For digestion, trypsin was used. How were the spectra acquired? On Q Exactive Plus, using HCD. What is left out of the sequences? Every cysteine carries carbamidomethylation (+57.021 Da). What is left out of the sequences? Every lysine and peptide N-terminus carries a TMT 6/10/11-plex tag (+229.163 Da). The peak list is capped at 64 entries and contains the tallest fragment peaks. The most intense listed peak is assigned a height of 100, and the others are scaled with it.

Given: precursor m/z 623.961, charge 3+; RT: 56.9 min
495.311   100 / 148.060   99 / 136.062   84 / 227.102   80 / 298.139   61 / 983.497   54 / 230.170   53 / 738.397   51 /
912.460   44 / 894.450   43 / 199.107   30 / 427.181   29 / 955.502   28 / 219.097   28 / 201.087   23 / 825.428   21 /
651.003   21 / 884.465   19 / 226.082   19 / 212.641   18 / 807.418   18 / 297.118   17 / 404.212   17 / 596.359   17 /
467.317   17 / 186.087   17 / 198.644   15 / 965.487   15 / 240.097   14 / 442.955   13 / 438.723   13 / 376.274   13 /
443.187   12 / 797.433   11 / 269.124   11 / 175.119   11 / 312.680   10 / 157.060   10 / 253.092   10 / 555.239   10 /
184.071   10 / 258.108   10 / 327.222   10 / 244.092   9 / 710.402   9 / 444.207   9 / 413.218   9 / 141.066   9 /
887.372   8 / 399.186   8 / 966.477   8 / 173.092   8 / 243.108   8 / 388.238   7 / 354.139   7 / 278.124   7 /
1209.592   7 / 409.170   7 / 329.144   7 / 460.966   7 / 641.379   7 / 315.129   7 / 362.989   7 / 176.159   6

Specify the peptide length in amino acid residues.
Peptide length = 17 residues.

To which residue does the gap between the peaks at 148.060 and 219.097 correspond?
The residue matching the gap of 71.037 is alanine (A), residue mass 71.037.

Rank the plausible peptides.
PPAENSSAPEAEQGGAE [confident]

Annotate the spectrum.
b3 = 495.311, y1 = 148.060, internal-PE = 227.102, internal-PAE = 298.139, b8 = 983.497, tag ion = 230.170, b5 = 738.397, b7 = 912.460, b7-H2O = 894.450, internal-PE-CO = 199.107, internal-PEAE = 427.181, a8 = 955.502, y2 = 219.097, y2-H2O = 201.087, b6 = 825.428, a7 = 884.465, internal-EN-H2O = 226.082, b6-H2O = 807.418, a3 = 467.317, internal-QG = 186.087, b8-H2O = 965.487, y5-H2O = 443.187, a6 = 797.433, internal-PEAEQ = 555.239, y3-H2O = 258.108, b1 = 327.222, internal-EN = 244.092, a5 = 710.402, y9 = 887.372, b8-NH3 = 966.477, internal-QGG = 243.108, b10 = 1209.592, internal-AEQ = 329.144, y4-H2O = 315.129

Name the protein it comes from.
Y-box-binding protein 1 (YBX1, P67809), residues 308 to 324.

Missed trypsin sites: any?
No site was missed.

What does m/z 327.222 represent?
Identity of m/z 327.222: b1 - the first residue (P), charge 1+.